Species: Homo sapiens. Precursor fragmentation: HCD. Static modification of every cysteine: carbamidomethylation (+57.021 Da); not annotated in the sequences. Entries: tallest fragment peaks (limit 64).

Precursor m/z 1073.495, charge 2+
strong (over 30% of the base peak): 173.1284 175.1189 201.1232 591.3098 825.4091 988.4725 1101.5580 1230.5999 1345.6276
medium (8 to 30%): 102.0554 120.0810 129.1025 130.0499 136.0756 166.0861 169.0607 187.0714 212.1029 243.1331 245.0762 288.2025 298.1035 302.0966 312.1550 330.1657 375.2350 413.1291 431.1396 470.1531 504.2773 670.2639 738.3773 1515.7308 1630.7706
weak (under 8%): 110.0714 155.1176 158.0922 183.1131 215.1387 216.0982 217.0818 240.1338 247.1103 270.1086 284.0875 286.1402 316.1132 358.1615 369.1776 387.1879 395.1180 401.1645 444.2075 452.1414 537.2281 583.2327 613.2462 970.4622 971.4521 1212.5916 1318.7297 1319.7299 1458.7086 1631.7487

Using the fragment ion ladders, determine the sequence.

Precursor at m/z 1073.495 and 2+, hence neutral mass 2144.975 Da.

From the C-terminus, the y series, with water plus one proton (19.018) as its origin:
y1 175.1189: +156.1011 = R
y2 288.2025: +113.0836 = L/I
y3 375.2350: +87.0325 = S
y4 504.2773: +129.0423 = E
y5 591.3098: +87.0325 = S
y6 738.3773: +147.0675 = F
y7 825.4091: +87.0318 = S
y8 988.4725: +163.0634 = Y
y9 1101.5580: +113.0855 = L/I
y10 1230.5999: +129.0419 = E
y11 1345.6276: +115.0277 = D
y12 1458.7086: +113.0810 = L/I
y13 1515.7308: +57.0222 = G
y14 1630.7706: +115.0398 = D
Delta mass, final y ion to intact peptide (MH+): 515.21 = a stretch of undetermined residues

From the N-terminus, the b series, with one proton (1.007) as its origin:
b2 201.1232: +200.1159 = a gap that could be L/I + S, or T + V
b3 330.1657: +129.0425 = E
b4 387.1879: +57.0222 = G

From b 387.1879, y 1630.7706 and the neutral mass: 129.03 = E

The steps fix [200.1159]EGEDGLDELYSFSESLR, where a mass stands for residues that they leave open. I and L are not distinguished.

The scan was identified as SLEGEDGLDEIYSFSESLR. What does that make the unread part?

SL weighs 200.116, for the gap of 200.1159.
The whole peptide comes to 2144.975 Da, against 2144.975 measured.

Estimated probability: 99%
Fragment annotation: {"175.1189": "y1 +R", "288.2025": "y2 +L", "375.2350": "y3 +S", "504.2773": "y4 +E", "591.3098": "y5 +S", "738.3773": "y6 +F", "825.4091": "y7 +S", "988.4725": "y8 +Y", "1101.5580": "y9 +I", "1230.5999": "y10 +E", "1345.6276": "y11 +D", "1458.7086": "y12 +L", "1515.7308": "y13 +G", "1630.7706": "y14 +D", "201.1232": "b2 +SL", "330.1657": "b3 +E", "387.1879": "b4 +G", "158.0922": "y1-NH3", "970.4622": "y8-H2O", "971.4521": "y8-NH3", "1212.5916": "y10-H2O", "183.1131": "b2-H2O", "312.1550": "b3-H2O", "369.1776": "b4-H2O", "613.2462": "b6-H2O", "670.2639": "b7-H2O", "173.1284": "a2", "169.0607": "int EG-H2O", "187.0714": "int EG", "215.1387": "int LE-CO", "217.0818": "int SE", "243.1331": "int LE", "245.0762": "int ED", "284.0875": "int GED-H2O", "286.1402": "int DGL", "298.1035": "int EGE-H2O", "302.0966": "int GED", "316.1132": "int EGE", "358.1615": "int LDE", "401.1645": "int DGLD", "431.1396": "int EGED", "102.0554": "Imm-E", "120.0810": "Imm-F", "136.0756": "Imm-Y"}